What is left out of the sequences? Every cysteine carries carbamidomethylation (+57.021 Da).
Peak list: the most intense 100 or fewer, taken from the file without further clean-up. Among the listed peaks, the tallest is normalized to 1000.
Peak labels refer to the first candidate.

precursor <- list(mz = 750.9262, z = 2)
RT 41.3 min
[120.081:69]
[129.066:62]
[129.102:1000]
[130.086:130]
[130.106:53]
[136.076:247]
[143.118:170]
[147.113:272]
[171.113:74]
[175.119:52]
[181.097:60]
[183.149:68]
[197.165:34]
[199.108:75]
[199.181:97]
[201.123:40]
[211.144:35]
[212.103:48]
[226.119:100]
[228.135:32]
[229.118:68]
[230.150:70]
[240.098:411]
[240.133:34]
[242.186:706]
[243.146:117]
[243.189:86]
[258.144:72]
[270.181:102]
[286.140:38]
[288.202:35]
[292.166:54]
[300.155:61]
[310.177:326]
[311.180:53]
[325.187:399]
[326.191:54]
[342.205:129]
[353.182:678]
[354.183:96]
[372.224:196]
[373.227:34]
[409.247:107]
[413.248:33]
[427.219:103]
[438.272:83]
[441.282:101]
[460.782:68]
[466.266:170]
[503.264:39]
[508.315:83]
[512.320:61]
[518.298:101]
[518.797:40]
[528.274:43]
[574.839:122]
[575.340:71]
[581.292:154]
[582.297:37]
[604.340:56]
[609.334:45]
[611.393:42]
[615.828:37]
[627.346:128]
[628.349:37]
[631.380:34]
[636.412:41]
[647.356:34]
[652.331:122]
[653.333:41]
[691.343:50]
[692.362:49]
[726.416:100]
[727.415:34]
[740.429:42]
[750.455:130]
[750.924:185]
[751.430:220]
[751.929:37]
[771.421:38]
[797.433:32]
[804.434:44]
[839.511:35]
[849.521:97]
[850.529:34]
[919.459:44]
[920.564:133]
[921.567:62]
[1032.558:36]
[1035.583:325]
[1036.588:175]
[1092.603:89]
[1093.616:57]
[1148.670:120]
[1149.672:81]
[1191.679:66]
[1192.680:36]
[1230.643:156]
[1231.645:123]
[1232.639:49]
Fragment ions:
mz,ion
147.113,y1 +K
310.177,y2 +Y
409.247,y3 +V
508.315,y4 +V
636.412,y5 +K
849.521,y7 +VN
920.564,y8 +A
460.782,y8^2
1035.583,y9 +D
518.298,y9^2
1148.670,y10 +I
574.839,y10^2
631.380,y11^2 +I
240.098,b2 +(-17.03)-QQ
353.182,b3 +I
466.266,b4 +I
581.292,b5 +D
652.331,b6 +A
1092.603,b10
1191.679,b11 +V
129.102,y1-18
130.086,y1-17
292.166,y2-18
212.103,a2
325.187,a3
438.272,a4
750.924,p^2
143.118,internal-AV-28
171.113,internal-AV
201.123,internal-ID-28
229.118,internal-ID
243.146,internal-NK
286.140,internal-DAV
300.155,internal-IDA
342.205,internal-IID
413.248,internal-AVNK
441.282,internal-VNKV
136.076,immonium Y
130.106,y1-18 iso1
311.180,y2 iso1
326.191,a3 iso1
354.183,b3 iso1
518.797,y9^2 iso1
575.340,y10^2 iso1
582.297,b5 iso1
653.333,b6 iso1
751.430,p^2 iso1
751.929,p^2 iso2
850.529,y7 iso1
921.567,y8 iso1
1036.588,y9 iso1
1093.616,b10 iso1
1149.672,y10 iso1
1192.680,b11 iso1
Top hit: (-17.03)-QQIIDAVNKVVYK
Confidence: 0.99
PTMs: cyclisation to pyroglutamate on the N-terminus
Explained intensity: 68%
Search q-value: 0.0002
Precursor neutral mass: 1499.838 Da
Residues the ladder does not order: Q1-Q2, V7-N8

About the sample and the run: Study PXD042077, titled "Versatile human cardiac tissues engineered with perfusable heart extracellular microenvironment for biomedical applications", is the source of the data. The biological material was derived from Sus scrofa domesticus. Sample details: material: decellularized heart extracellular matrix hydrogel. Cleavage enzyme: trypsin. Spectra were recorded on Q Exactive HF using HCD fragmentation.